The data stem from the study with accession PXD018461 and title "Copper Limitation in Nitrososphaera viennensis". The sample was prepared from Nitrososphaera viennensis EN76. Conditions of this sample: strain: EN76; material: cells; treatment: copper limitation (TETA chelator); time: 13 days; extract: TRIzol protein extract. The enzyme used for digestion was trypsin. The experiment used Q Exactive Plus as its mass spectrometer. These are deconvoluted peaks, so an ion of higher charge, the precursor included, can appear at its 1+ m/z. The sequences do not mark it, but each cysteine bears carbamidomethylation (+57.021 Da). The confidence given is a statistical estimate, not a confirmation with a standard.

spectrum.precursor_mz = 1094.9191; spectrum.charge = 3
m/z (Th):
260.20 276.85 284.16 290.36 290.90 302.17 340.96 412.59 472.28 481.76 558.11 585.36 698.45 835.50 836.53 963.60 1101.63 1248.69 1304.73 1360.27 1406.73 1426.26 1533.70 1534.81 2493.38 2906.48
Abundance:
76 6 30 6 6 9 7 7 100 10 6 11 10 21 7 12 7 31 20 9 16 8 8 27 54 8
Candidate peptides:
- ITSMDQIYENGLRIQESEIVKHLLPDIK | 90%
Elemental formula: C145H240N38O46S
Calculated monoisotopic mass: 3281.7330 Da
Precursor error: +0.8 ppm
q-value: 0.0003
From protein: Small ribosomal subunit protein uS5 (rps5p, A0A060HQ02)
Residues: 29-56
Organism: Nitrososphaera viennensis
Neutral mass: 3281.735 Da
Stretches of unproven order: I1-T2, M4-E9, N10-V20, P25-D26, I27-K28
Labelled peaks:
- y2+ +IK, 260.20
- y4+ +PD, 472.28
- y5+ +L, 585.36
- y6+ +L, 698.45
- y7+ +H, 835.50
- y8+ +K, 963.60
- y19++, 1101.63
- y26++, 1534.81
- b3+ +ITS, 302.17
- b3-H2O+, 284.16